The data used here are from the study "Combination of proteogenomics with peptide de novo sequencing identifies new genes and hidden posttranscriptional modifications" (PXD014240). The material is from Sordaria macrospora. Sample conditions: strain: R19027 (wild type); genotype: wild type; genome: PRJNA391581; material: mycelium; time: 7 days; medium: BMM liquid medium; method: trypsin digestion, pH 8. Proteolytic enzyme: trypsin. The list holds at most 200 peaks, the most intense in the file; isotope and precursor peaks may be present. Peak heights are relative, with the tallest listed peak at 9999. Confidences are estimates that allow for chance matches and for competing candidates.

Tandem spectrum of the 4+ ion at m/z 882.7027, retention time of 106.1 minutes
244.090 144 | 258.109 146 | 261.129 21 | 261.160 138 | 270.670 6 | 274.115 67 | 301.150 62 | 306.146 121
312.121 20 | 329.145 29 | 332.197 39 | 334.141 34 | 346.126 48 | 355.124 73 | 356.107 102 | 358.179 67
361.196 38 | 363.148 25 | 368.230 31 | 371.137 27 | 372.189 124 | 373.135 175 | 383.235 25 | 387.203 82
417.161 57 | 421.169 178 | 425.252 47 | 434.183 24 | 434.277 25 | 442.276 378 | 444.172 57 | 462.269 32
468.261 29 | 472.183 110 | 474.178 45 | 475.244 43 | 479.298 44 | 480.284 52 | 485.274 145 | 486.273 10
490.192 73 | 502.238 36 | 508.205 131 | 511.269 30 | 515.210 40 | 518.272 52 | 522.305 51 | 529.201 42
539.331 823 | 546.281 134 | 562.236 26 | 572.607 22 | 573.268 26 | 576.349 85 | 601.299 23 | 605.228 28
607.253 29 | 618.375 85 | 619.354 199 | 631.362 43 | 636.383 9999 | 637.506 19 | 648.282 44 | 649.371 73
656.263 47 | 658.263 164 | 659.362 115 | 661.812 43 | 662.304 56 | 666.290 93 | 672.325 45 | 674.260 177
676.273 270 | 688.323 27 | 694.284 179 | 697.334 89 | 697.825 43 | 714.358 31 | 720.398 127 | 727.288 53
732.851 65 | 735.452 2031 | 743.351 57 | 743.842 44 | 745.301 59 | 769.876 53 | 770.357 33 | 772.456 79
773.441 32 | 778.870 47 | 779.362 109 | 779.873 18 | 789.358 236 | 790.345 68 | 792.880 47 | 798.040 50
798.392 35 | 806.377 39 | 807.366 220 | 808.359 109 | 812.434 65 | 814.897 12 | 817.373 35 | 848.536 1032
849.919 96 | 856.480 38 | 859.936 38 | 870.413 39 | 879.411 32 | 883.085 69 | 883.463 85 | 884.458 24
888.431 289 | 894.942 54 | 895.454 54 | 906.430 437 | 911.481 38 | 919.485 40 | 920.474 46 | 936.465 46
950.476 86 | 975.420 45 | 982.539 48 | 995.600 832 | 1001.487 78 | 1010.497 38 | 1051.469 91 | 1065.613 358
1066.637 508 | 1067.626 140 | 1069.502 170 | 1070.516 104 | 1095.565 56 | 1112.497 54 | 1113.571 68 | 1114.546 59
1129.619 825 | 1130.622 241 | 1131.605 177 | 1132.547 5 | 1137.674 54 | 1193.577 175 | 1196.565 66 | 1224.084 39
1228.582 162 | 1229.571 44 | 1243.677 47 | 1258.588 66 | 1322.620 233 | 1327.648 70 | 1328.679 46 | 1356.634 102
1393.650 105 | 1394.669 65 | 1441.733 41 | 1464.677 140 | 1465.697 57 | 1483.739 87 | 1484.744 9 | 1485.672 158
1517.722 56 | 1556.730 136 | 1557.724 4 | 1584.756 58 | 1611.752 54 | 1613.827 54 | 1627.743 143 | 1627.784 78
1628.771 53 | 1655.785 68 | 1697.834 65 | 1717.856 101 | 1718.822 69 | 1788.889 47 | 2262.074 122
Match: SFADSWLVYPLHSTIATEDQEAAFLVPPPGLR
Confidence in the match: near certain
Other candidates: n/a
Mods: none | Formula: C164H243N39O48 | Monoisotopic mass: 3526.7773 Da | Precursor mass error: +1.3 ppm | Matched intensity: 67% | Cleavages seen: 18 of 31 | Organism: Sordaria macrospora | Neutral mass: 3526.782 Da
Explained peaks:
258.109,QE internal
261.160,FL internal
306.146,b3
329.145,QEA internal
332.197,AFL internal
334.141,FAD internal
346.126,TED internal
355.124,EDQ-H2O internal
368.230,y7++
373.135,EDQ internal
387.203,SWL internal
417.161,ATED internal
421.169,b4
425.252,y4-NH3
442.276,y4
444.172,DQEA internal
462.269,PPPGL internal
486.273,SWLV internal
490.192,b5-H2O
508.205,b5
511.269,YPLH internal
522.305,y5-NH3
539.331,y5
619.354,y6-NH3
636.383,y6
649.371,PLHSTI internal
666.290,a6
676.273,b6-H2O
694.284,b6
735.452,y7
789.358,b7-H2O
807.366,b7
848.536,y8
888.431,b8-H2O
894.942,b16++
906.430,b8
936.465,b17-H2O++
995.600,y9
1066.637,y10
1069.502,b9
1137.674,y11
1258.588,b23-NH3++
1717.856,b15
1788.889,b16
2262.074,b20